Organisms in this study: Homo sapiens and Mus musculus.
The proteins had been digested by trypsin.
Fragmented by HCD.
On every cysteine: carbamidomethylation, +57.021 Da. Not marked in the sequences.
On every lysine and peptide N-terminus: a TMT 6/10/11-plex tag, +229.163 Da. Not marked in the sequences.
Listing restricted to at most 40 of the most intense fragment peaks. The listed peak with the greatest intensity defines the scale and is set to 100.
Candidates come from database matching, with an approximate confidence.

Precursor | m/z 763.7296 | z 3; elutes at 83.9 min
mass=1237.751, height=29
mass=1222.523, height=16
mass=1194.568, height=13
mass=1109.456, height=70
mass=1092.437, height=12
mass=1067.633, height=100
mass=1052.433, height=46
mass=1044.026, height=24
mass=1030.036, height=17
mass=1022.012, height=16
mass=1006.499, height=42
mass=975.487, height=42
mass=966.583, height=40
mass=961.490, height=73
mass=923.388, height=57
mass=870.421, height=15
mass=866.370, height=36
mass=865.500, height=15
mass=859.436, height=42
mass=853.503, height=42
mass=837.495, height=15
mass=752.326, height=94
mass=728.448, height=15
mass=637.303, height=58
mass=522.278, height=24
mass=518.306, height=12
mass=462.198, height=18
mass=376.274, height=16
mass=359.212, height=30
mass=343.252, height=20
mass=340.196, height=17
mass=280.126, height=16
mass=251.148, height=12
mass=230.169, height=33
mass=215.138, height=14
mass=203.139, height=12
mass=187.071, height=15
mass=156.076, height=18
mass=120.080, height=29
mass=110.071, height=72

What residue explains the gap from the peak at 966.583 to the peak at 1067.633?
They sit 101.050 apart, and that matches threonine (T) (residue mass 101.048).

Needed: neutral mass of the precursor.
It is 2288.167 Da, since (m/z − 1.00728) × 3 gives that value.

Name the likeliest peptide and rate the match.
EYDDNGEGITIFRPLHLA
Confidence: 99%

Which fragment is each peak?
110.07: immonium H, 120.08: immonium F, 187.07: int GE, 203.14: y2, 215.14: int IT, 230.17: cleaved tag, 251.15: int LH, 340.20: y3, 359.21: b1, 518.31: int TIFR, 522.28: b2, 637.30: b3, 752.33: b4, 853.50: y7, 866.37: b5, 870.42: b13(2+), 923.39: b6, 966.58: y8, 975.49: b15(2+), 1044.03: b16(2+), 1052.43: b7, 1067.63: y9, 1092.44: b8-NH3, 1109.46: b8, 1222.52: b9, 1237.75: y11

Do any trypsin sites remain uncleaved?
Count: 0.

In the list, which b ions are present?
b1, b2, b3, b4, b5, b6, b7, b8, b9, b13, b15 and b16.

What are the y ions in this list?
y2, y3, y7, y8, y9 and y11.

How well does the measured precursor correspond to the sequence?
The mass error is +1.3 ppm, as the calculated m/z is 763.7286.